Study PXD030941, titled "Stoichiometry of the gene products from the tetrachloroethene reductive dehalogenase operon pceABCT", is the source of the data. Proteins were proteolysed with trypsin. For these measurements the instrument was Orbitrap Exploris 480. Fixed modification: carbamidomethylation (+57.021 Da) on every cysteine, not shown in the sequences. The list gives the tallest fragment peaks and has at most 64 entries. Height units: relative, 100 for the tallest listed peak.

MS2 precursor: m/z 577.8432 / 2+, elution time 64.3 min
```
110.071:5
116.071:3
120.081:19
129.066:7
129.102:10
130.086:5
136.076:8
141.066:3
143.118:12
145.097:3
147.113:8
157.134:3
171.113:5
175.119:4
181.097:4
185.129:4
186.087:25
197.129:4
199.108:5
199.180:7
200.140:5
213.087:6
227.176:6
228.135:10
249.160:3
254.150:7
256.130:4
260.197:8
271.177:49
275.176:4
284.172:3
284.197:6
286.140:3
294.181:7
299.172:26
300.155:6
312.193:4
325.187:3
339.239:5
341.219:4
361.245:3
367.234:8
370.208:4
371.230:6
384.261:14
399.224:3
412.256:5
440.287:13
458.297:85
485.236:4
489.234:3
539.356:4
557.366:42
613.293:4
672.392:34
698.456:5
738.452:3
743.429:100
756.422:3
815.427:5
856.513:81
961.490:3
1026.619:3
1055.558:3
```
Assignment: AGGLLADVPTLK (99%)
Modifications: none; Formula: C52H91N13O16; Theoretical neutral mass: 1153.6707 Da; Precursor mass error: +1.0 ppm; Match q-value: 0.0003; Order not fixed by the main ion series: A1-G2
Peak annotations:
129.07: b2
129.10: y1-H2O
130.09: y1-NH3
143.12: internal-GL-CO
147.11: y1
157.13: internal-LA-CO
171.11: internal-GL
181.10: internal-PT-H2O
185.13: internal-LA
186.09: b3
197.13: internal-VP
199.11: internal-PT
199.18: internal-LL-CO
227.18: internal-LL
228.14: internal-GGL
260.20: y2
271.18: a4
284.20: internal-GLL
286.14: internal-ADV
294.18: internal-PTL-H2O
299.17: b4
300.16: internal-LAD
312.19: internal-PTL
341.22: internal-GGLL
361.25: y3
384.26: a5
399.22: internal-LADV
412.26: b5
440.29: y4-H2O
458.30: y4
539.36: y5-H2O
557.37: y5
672.39: y6
743.43: y7
856.51: y8
1026.62: y10